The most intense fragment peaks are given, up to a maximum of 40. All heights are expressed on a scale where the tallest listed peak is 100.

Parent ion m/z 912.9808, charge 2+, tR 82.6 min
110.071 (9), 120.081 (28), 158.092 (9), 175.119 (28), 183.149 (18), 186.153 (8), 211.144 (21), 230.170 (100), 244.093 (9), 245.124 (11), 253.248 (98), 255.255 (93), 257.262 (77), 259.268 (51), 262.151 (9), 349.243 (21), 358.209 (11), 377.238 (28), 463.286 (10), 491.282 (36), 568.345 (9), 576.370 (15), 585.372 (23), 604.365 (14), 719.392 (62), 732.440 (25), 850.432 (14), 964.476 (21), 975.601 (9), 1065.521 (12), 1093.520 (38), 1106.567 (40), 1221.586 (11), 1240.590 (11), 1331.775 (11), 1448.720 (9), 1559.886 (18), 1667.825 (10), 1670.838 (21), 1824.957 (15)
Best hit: [TMT6plex]-FNIDMNEFPILSR
Confidence: very high
Molecular formula: C80[13C]4H130N19[15N]O23S; Monoisotopic mass: 1823.9443 Da; Error: +1.5 ppm; Observed mass: 1823.947 Da; Residues the ladder does not order: P9-L11
Labelled peaks: imm(F) = 120.081 | y1-NH3 = 158.092 | y1 = 175.119 | PI-CO internal = 183.149 | PI internal = 211.144 | tag ion = 230.170 | NE internal = 244.093 | y2-NH3 = 245.124 | y2 = 262.151 | a1 = 349.243 | y3-NH3 = 358.209 | b1 = 377.238 | a2 = 463.286 | b2 = 491.282 | y5-NH3 = 568.345 | a3 = 576.370 | y5 = 585.372 | b3 = 604.365 | b4 = 719.392 | y6 = 732.440 | b5 = 850.432 | b6 = 964.476 | a7 = 1065.521 | b7 = 1093.520 | y9 = 1106.567 | y10 = 1221.586 | b8 = 1240.590 | y12 = 1448.720 | precursor = 1824.957

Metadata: Derived from Lathyrus oleraceus subsp. oleraceus. The sample: material: seed protein isolate. enzyme=trypsin. Mass spectrometer: Q Exactive.